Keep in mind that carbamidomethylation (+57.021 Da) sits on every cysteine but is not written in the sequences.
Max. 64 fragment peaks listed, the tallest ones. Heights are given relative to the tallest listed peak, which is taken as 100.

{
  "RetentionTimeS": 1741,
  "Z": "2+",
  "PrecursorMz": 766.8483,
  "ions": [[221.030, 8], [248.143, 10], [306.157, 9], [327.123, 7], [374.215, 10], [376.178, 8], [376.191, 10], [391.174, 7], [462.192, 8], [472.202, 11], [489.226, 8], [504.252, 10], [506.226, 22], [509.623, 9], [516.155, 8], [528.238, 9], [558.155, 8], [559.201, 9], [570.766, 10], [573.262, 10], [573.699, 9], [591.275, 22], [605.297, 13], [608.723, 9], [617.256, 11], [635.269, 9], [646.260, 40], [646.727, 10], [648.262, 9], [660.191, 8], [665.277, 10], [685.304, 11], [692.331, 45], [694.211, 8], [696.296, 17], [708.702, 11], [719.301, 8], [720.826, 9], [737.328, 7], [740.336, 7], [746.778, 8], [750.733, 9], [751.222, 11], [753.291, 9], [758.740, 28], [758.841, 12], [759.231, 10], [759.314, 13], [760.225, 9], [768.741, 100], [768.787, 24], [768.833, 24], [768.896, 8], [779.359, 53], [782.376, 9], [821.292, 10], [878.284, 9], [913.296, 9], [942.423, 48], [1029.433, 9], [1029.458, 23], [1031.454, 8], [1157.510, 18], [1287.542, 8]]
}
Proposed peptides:
1. FVEQSYSSVAEMR, 99%
PTMs: none
Elemental formula: C66H101N17O23S
Calculated mass: 1531.6977 Da
Precursor mass error: -10.2 ppm
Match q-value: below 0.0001
Measured neutral mass: 1531.682 Da
Order not fixed by the main ion series: F1-E3, V9-E11, M12-R13
Interpreted peaks: 306.157 -> y2; 376.191 -> b3; 504.252 -> b4; 506.226 -> y9-H2O 2+; 573.262 -> b5-H2O; 591.275 -> b5; 605.297 -> y5; 635.269 -> y11-NH3 2+; 692.331 -> y6; 737.328 -> b6-NH3; 779.359 -> y7; 942.423 -> y8; 1029.458 -> y9; 1157.510 -> y10

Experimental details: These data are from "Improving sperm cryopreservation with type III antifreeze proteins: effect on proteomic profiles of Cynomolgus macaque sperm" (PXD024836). Cleavage enzyme: trypsin. Analysis was carried out on timsTOF Pro.